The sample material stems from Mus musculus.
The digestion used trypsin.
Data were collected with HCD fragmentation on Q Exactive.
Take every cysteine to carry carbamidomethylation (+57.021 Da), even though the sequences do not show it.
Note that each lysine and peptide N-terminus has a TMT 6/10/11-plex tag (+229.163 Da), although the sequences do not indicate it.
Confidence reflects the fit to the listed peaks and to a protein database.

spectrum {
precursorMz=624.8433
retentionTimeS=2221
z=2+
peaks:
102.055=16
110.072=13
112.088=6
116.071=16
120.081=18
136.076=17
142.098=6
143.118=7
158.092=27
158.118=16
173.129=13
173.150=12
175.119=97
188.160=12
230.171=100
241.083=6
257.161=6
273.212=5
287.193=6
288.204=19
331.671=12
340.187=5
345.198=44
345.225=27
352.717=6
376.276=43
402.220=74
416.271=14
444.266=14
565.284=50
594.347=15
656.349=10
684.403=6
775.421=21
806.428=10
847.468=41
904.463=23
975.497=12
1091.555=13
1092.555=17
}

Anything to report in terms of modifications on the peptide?
Modifications to report: none.

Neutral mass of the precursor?
Result 1247.672 Da; calc: (m/z − 1.00728) × 2.

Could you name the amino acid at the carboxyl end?
Arginine (R).

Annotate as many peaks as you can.
175.119 = y(1)+, 345.225 = y(3)+, 684.403 = y(6)+, 847.468 = y(7)+, 287.193 = b(1)+, 402.220 = b(2)+, 565.284 = b(3)+, 775.421 = b(5)+, 904.463 = b(6)+, 975.497 = b(7)+, 158.092 = y(1)-NH3+, 257.161 = y(2)-NH3+, 340.187 = int PLE, 102.055 = E immonium, 112.088 = R-NH3 immonium, 136.076 = Y immonium, 230.171 = cleaved tag

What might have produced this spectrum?
* GDYPLEAVR: secure